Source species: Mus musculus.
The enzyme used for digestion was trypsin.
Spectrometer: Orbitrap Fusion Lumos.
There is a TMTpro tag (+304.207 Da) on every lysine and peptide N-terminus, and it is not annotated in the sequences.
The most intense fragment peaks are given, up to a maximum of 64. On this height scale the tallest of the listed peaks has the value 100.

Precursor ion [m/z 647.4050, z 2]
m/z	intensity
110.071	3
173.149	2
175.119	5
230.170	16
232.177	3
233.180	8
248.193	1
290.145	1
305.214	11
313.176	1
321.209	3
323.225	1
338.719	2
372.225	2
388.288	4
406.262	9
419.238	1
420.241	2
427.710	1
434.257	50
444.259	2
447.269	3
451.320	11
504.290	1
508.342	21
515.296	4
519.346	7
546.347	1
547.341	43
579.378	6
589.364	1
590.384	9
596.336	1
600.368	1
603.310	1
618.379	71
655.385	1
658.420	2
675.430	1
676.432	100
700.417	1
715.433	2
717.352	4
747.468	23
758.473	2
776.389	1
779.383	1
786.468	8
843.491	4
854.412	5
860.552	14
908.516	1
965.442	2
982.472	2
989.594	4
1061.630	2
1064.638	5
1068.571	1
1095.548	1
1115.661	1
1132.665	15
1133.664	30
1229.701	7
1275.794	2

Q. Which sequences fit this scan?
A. ELAPAGK
Estimated probability: 99%

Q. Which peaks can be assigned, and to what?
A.
ion	m/z
y4	676.43
b3	618.38
b1	434.26
b2	547.34
y5	747.47
y2	508.34
y6	860.55
y1	451.32
whole tag	305.21
a1	406.26
a3	590.38
b5	786.47
a2	519.35
y3	579.38
b6	843.49
b4	715.43
y4-H2O	658.42
a5	758.47
y4^2+	338.72
b3-H2O	600.37

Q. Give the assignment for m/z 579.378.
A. The signal at m/z 579.378 is annotated y3: the last 3 residues (AGK), charge 1+.

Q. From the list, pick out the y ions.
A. y1, y2, y3, y4, y5 and y6.